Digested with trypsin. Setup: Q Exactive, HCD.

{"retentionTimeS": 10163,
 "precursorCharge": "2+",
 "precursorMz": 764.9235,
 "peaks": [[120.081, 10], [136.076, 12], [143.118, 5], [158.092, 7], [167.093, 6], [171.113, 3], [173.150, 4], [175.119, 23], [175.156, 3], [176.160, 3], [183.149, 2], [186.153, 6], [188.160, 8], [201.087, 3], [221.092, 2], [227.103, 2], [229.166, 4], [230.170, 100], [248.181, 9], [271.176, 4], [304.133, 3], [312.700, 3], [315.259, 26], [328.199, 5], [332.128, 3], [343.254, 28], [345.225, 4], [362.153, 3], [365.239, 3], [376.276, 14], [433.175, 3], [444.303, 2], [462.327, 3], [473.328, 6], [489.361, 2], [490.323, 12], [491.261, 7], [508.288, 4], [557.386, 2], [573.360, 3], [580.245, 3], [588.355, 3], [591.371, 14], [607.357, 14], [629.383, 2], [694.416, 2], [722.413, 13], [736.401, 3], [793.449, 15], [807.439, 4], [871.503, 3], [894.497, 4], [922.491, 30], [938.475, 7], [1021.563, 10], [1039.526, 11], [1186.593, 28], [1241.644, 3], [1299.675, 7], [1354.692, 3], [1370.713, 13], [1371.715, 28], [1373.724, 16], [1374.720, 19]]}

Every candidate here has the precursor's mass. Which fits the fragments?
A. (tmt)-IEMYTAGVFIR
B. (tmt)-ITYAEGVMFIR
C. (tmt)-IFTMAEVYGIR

C, that is, (tmt)-IFTMAEVYGIR. The b and y ion matches total 6 for A, 9 for B and 17 for C.

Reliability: 99%
Interpreted peaks:
120.081 → immonium F
136.076 → immonium Y
143.118 → GI-CO internal
158.092 → y(1)-NH3+
171.113 → GI internal
175.119 → y(1)+
201.087 → AE internal
221.092 → YG internal
230.170 → whole tag
271.176 → y(2)-NH3+
304.133 → TMA internal
315.259 → a(1)+
328.199 → y(3)-NH3+
332.128 → MAE internal
343.254 → b(1)+
345.225 → y(3)+
433.175 → TMAE internal
462.327 → a(2)+
490.323 → b(2)+
491.261 → y(4)-NH3+
508.288 → y(4)+
573.360 → b(3)-H2O+
591.371 → b(3)+
607.357 → y(5)+
694.416 → a(4)+
722.413 → b(4)+
736.401 → y(6)+
793.449 → b(5)+
807.439 → y(7)+
894.497 → a(6)+
922.491 → b(6)+
938.475 → y(8)+
1021.563 → b(7)+
1039.526 → y(9)+
1186.593 → y(10)+
1241.644 → b(9)+